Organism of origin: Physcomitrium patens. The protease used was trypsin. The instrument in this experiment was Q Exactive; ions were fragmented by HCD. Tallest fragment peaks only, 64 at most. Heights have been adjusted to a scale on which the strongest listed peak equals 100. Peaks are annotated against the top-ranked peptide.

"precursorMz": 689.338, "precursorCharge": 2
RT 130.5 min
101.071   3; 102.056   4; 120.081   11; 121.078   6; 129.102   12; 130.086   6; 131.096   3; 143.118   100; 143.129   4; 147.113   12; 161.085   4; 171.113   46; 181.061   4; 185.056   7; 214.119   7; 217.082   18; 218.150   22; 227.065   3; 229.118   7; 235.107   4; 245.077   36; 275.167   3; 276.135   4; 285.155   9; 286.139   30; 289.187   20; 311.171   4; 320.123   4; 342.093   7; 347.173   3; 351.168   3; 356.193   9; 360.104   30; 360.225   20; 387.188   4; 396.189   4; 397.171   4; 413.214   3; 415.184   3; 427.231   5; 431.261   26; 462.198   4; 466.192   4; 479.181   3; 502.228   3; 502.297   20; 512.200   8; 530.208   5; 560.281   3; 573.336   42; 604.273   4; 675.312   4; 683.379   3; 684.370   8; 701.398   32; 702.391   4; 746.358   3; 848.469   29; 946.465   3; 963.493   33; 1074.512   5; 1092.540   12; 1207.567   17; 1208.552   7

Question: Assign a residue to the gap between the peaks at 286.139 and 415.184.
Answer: A residue mass of 129.043, that of glutamate (E), matches the observed gap of 129.045.

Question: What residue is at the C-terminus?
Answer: Residue: lysine (K).

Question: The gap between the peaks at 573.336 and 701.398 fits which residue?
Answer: The difference is 128.062, which corresponds to glutamine (Q), residue mass 128.059.

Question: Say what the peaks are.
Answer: y1 +K at 147.113, y2 +A at 218.150, y3 +A at 289.187, y4 +A at 360.225, y5 +A at 431.261, y6 +A at 502.297, y7 +A at 573.336, y8 +Q at 701.398, y9 +F at 848.469, y10 +D at 963.493, y11 +E at 1092.540, y12 +D at 1207.567, y12^2 at 604.273, b2 +GL at 171.113, b3 +D at 286.139, b4 +E at 415.184, b5 +D at 530.208, y1-H2O at 129.102, y1-NH3 at 130.086, y8-NH3 at 684.370, y10-NH3 at 946.465, y11-H2O at 1074.512, b4-H2O at 397.171, b5-H2O at 512.200, a2 at 143.118, a4 at 387.188, int. AAA at 214.119, int. DE-CO at 217.082, int. DE-H2O at 227.065, int. LD at 229.118, int. DE at 245.077, int. FQ at 276.135, int. AAAA at 285.155, int. DED-H2O at 342.093, int. FQA at 347.173, int. DED at 360.104, int. DFQA at 462.198, Q immonium at 101.071, E immonium at 102.056, F immonium at 120.081

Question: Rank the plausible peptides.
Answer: GLDEDFQAAAAAAK
P(correct): 0.99
Close rivals: n/a

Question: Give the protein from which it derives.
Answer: ACB domain-containing protein (LOC112277128, A9RG73), residues 2 to 15.

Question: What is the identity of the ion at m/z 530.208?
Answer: For m/z 530.208, the assignment is b5: the first 5 residues (GLDED), charge 1+.